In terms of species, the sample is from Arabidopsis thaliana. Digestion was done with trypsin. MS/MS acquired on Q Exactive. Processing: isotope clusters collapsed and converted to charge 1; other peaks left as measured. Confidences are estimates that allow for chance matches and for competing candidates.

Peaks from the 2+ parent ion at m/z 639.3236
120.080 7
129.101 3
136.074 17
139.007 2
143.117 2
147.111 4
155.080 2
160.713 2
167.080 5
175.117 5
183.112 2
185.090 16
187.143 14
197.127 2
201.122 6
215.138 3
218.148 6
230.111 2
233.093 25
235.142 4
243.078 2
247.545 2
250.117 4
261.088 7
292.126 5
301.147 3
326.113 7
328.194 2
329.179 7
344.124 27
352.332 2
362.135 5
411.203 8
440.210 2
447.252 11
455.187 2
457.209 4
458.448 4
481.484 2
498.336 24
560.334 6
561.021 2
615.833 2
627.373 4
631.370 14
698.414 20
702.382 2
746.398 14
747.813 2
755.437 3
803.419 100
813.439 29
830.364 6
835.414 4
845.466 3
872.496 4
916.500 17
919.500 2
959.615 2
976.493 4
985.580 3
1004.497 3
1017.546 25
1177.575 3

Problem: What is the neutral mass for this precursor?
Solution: A neutral mass of 1276.633 Da follows from (m/z − 1.00728) × 2.

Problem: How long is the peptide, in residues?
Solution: 12 residues long.

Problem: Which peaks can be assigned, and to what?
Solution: 129.101 y1-H2O | 147.111 y1 | 187.143 TL-CO internal | 197.127 TL-H2O internal | 201.122 y2-NH3 | 215.138 TL internal | 218.148 y2 | 230.111 TQ internal | 233.093 a2 | 243.078 b2-H2O | 261.088 b2 | 301.147 TQA internal | 328.194 y3-H2O | 329.179 y3-NH3 | 344.124 b3-H2O | 362.135 b3 | 447.252 y4 | 457.209 b4-H2O | 560.334 y5 | 631.370 y6 | 746.398 y7 | 803.419 y8 | 916.500 y9 | 1017.546 y10

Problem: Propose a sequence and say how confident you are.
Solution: EMTLGDALTQAK
Chance of being right: 99%

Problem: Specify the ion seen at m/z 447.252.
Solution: m/z 447.252, ion y4, the last 4 residues (TQAK), charge 1+.

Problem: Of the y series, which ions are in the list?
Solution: y1, y2, y4, y5, y6, y7, y8, y9 and y10.